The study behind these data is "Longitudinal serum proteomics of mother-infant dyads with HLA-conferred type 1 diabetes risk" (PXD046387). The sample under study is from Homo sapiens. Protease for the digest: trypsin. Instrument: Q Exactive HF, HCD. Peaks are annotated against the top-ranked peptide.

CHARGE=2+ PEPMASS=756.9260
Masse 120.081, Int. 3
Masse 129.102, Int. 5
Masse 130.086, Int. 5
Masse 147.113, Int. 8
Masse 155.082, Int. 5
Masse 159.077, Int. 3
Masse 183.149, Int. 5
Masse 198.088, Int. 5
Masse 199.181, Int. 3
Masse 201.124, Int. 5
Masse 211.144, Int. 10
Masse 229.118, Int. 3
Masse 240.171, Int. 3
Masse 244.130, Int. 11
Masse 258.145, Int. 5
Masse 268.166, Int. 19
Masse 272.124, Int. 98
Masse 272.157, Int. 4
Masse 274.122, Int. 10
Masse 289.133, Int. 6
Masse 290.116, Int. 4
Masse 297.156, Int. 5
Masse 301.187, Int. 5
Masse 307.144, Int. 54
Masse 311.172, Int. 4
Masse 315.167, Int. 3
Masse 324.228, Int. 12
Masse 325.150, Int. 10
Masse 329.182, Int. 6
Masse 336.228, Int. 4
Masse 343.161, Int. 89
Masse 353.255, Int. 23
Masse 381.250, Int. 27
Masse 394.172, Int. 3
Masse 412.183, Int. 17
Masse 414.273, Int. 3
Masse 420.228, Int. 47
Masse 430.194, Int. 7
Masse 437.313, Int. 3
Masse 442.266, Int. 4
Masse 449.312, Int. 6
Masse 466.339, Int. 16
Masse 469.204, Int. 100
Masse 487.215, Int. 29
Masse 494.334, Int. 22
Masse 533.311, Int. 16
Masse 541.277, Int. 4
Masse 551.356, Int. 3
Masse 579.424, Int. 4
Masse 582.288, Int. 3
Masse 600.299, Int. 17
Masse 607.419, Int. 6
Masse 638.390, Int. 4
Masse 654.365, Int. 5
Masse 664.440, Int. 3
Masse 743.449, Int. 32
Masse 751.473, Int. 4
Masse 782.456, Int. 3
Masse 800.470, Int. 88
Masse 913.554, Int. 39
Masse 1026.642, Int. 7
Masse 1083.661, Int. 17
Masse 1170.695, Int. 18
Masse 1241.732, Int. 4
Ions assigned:
m/z 469.204: b5-H2O+
m/z 272.124: b2+
m/z 343.161: b3+
m/z 800.470: y7+
m/z 307.144: y2+
m/z 420.228: y3+
m/z 913.554: y8+
m/z 743.449: y6+
m/z 487.215: b5+
m/z 381.250: int. LIGP
m/z 268.166: int. IGP
m/z 1170.695: y11+
m/z 412.183: b4-H2O+
m/z 600.299: b6+
m/z 1083.661: y10+
m/z 533.311: y4+
m/z 324.228: int. PLI
m/z 244.130: a2+
m/z 274.122: int. IC[+57.0215]
m/z 325.150: b3-H2O+
m/z 211.144: int. PL
m/z 147.113: y1+
m/z 430.194: b4+
m/z 1026.642: y9+
m/z 289.133: y2-H2O+
m/z 329.182: int. IASG
m/z 258.145: int. SGL
m/z 129.102: y1-H2O+
m/z 155.082: int. GP
m/z 130.086: y1-NH3+
m/z 183.149: int. PL-CO
m/z 1241.732: y12+
m/z 290.116: y2-NH3+
m/z 315.167: a3+
m/z 159.077: int. AS
m/z 437.313: int. PLII
m/z 582.288: b6-H2O+
Candidate: [+43.0058]-DIASGLIGPLIIC[+57.0215]K (confidence 0.85)
Mods: carbamylation on the N-terminus and carbamidomethylation on C13
Formula: C67H117N17O20S
Theoretical neutral mass: 1511.8382 Da
Mass error: -0.5 ppm
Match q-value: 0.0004
Protein's organism: Homo sapiens
Precursor neutral mass: 1511.837 Da
Residues the ladder does not order: D1-I2, P9-L10